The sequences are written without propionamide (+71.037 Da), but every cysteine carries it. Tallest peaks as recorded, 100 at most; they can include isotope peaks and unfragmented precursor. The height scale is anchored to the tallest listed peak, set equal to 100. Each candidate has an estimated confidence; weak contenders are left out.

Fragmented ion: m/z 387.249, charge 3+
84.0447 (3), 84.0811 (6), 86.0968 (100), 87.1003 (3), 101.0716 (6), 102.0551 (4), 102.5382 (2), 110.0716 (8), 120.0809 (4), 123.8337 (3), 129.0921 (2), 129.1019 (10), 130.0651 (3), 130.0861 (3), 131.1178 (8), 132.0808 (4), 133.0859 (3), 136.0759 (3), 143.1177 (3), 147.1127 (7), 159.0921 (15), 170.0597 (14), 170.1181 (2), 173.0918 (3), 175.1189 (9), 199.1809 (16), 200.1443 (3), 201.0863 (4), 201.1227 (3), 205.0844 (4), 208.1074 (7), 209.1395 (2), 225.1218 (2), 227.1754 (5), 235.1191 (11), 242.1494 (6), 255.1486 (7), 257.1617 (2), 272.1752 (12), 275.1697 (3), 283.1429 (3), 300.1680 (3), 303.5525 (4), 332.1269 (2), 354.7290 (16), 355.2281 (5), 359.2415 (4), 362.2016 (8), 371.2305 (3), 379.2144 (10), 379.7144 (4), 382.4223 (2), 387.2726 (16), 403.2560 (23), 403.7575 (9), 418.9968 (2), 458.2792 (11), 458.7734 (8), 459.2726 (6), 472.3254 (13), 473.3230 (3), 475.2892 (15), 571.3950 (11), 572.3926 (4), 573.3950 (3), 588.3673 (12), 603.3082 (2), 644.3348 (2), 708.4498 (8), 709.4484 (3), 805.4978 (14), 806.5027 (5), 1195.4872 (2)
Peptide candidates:
  ILQPHVIAIR	firm
Mods: none; Formula: C54H94N16O12; Bonds covered: 7 of 9; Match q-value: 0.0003; Source protein: Vacuolar protein sorting 13 homolog A (VPS13A, F1MM35); Residues: 2612-2621; Order taken from the database: A8-I9
Peak assignments:
| m/z | ion |
|---|---|
| 86.0968 | imm. L/I |
| 403.2560 | y7 2+ |
| 199.1809 | a2 |
| 354.7290 | y6 2+ |
| 805.4978 | y7 |
| 472.3254 | y4 |
| 235.1191 | PH internal |
| 571.3950 | y5 |
| 403.7575 | y7 2+ iso1 |
| 175.1189 | y1 |
| 458.7734 | y8-NH3 2+ |
| 110.0716 | imm. H |
| 708.4498 | y6 |
| 242.1494 | LQ internal |
| 459.2726 | y8-NH3 2+ iso1 |
| 101.0716 | imm. Q |
| 355.2281 | y6 2+ iso1 |
| 806.5027 | y7 iso1 |
| 227.1754 | b2 |
| 359.2415 | y3 |
| 87.1003 | imm. L/I iso1 |
| 84.0447 | imm. Q-NH3 |
| 709.4484 | y6 iso1 |

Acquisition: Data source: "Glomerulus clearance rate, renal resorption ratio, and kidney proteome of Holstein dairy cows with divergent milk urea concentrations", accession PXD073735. The sample was prepared from Bos taurus. Conditions of this sample: strain: German Holstein; material: kidney cortex and medulla; medium: total mixed ration, 15% crude protein. Proteins were subjected to digestion with trypsin. Spectrometer: Q Exactive HF.